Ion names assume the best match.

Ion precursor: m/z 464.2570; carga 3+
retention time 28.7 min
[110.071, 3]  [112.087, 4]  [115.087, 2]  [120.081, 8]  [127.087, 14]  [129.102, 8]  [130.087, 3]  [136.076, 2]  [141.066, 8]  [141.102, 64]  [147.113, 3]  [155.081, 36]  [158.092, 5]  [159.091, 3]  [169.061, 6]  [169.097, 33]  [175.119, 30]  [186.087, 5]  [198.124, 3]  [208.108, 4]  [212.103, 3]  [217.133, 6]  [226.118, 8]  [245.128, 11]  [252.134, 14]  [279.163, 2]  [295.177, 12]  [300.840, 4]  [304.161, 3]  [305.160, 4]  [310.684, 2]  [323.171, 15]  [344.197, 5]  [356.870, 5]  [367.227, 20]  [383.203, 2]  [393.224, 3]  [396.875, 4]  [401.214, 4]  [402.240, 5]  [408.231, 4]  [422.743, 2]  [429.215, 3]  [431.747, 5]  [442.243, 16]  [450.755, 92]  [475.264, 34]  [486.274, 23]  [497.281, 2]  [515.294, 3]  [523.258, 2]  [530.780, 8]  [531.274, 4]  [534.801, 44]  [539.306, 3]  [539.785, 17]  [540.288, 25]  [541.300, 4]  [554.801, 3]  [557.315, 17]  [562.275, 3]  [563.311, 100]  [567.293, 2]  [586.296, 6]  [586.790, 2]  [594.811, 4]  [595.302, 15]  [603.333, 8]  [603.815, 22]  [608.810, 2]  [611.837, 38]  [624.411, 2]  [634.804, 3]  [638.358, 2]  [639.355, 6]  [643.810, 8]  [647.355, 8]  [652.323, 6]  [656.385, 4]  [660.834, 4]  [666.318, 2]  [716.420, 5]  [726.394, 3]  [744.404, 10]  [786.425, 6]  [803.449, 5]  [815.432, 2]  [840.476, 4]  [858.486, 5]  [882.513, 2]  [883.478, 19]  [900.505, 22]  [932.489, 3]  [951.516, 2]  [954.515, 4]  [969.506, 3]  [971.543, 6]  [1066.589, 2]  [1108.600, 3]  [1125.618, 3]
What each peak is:
175.119  y1+ +R
304.161  y2+ +E
557.315  y4+ +PR
279.163  y4++
656.385  y5+ +V
803.449  y6+ +F
900.505  y7+ +P
450.755  y7++
971.543  y8+ +A
486.274  y8++
534.801  y9++ +P
1125.618  y10+ +G
563.311  y10++
611.837  y11++ +P
408.231  y11+++
647.355  y12++ +A
169.097  b2+ +PA
323.171  b4+ +PG
158.092  y1-NH3+
539.306  y4-H2O+
540.288  y4-NH3+
639.355  y5-NH3+
786.425  y6-NH3+
393.224  y6-H2O++
883.478  y7-NH3+
442.243  y7-NH3++
954.515  y8-NH3+
554.801  y10-NH3++
305.160  b4-H2O+
141.102  a2+
295.177  a4+
127.087  int PG-CO
155.081  int PG
217.133  int PF-CO
226.118  int APG
245.128  int PF
252.134  int PGP
344.197  int PFV
383.203  int PRE
567.293  int PGPAPF
726.394  int PFVPRE
112.087  imm. R-NH3
120.081  imm. F
What it could be:
1. PAPGPAPFVPRER, very high, 99%
Mods: none
Theoretical neutral mass: 1389.7517 Da
Error: -1.8 ppm
Share of listed intensity explained: 70%
Bonds covered: 11 of 12
Neutral mass: 1389.749 Da

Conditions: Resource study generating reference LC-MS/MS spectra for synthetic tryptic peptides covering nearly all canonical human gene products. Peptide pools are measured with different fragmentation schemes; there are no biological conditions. Experimental condition: run type: standard. Peptide fragmentation: HCD. The sample consists of synthetic peptides.